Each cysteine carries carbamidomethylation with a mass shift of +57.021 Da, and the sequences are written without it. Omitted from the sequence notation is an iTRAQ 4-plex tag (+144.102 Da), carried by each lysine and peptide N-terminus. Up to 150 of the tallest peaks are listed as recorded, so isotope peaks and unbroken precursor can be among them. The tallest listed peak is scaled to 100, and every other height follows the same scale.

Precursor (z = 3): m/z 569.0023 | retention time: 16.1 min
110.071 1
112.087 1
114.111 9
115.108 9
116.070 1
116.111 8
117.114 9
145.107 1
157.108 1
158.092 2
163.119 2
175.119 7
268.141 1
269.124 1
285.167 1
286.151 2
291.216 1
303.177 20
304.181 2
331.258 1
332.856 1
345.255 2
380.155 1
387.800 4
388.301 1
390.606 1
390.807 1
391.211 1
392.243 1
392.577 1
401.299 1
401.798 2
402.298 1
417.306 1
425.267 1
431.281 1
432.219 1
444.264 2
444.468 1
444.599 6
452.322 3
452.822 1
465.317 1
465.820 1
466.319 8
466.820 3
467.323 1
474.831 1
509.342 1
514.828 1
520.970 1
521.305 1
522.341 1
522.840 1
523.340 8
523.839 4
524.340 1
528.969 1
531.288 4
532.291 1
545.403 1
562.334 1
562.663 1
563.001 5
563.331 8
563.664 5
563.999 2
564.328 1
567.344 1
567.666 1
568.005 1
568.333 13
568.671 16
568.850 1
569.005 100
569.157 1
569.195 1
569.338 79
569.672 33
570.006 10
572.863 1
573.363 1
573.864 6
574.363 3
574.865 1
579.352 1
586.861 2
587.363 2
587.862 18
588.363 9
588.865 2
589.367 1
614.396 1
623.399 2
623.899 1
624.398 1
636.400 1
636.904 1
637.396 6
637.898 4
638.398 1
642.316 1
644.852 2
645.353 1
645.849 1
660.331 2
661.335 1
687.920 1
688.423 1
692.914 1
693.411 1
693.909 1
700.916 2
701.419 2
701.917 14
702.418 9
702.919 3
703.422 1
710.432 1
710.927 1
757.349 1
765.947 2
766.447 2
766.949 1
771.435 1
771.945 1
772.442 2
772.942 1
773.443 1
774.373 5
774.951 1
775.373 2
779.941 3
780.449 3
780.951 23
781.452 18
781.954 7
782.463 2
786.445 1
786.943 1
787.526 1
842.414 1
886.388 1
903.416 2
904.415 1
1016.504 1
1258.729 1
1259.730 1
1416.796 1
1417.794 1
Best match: KKLENEVEQR
Estimated confidence: secure, 99%
Modifications: only the fixed ones; Formula: C65[13C]9H129N20[15N]3O22; Matched intensity: 72%; Backbone bonds with an ion: 9 of 9; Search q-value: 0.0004; Protein: Nucleoprotein TPR (TPR, P12270); Position in protein: 853-862; Organism: Homo sapiens; Neutral mass: 1703.985 Da; Stretches of unproven order: none
Peak labels:
ion	m/z
y1	175.119
y2	303.177
y3	432.219
y4	531.288
y5	660.331
y6	774.373
y7	903.416
y8	1016.504
y9^2	644.852
b1	417.306
b2^2	345.255
b3^2	401.798
b4^2	466.319
b5^2	523.340
b6^2	587.862
b7^2	637.396
b8^2	701.917
b9^2	765.947
y1-18	157.108
y1-17	158.092
y2-18	285.167
y2-17	286.151
y5-18	642.316
y6-17	757.349
y7-17	886.388
b5-17^2	514.828
b6-17^2	579.352
b8-18^2	692.914
precursor-18^3	563.001
precursor-17^3	563.331
precursor^3	569.005
immonium R-17	112.087
tag reporter	114.111
tag reporter	115.108
tag reporter	116.111
tag reporter	117.114
y2 M+1	304.181
b3^2 M+1	402.298
b4^2 M+1	466.820
b4^2 M+2	467.323
b5^2 M+1	523.839
b5^2 M+2	524.340
y4 M+1	532.291
precursor-17^3 M+1	563.664
precursor-17^3 M+2	563.999
precursor-17^3 M+3	564.328
precursor^3 M+1	569.338
precursor^3 M+2	569.672
precursor^3 M+3	570.006
b6^2 M+1	588.363
b6^2 M+2	588.865
b6^2 M+3	589.367
b7^2 M+1	637.898
b7^2 M+2	638.398
y9^2 M+1	645.353
y9^2 M+2	645.849
y5 M+1	661.335
b8-18^2 M+1	693.411
b8-18^2 M+2	693.909
b8^2 M+1	702.418
b8^2 M+2	702.919
b8^2 M+3	703.422
b9^2 M+1	766.447
b9^2 M+2	766.949
y6 M+1	775.373
y7 M+1	904.415

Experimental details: Taxon: Homo sapiens. Sample details: strain: HCT116; material: cells; health: colorectal cancer; itraq mix: metastatic clone (116, 117) vs non-metastatic parent clone (114, 115). Cleaved with trypsin. Analysis was carried out on LTQ Orbitrap Velos.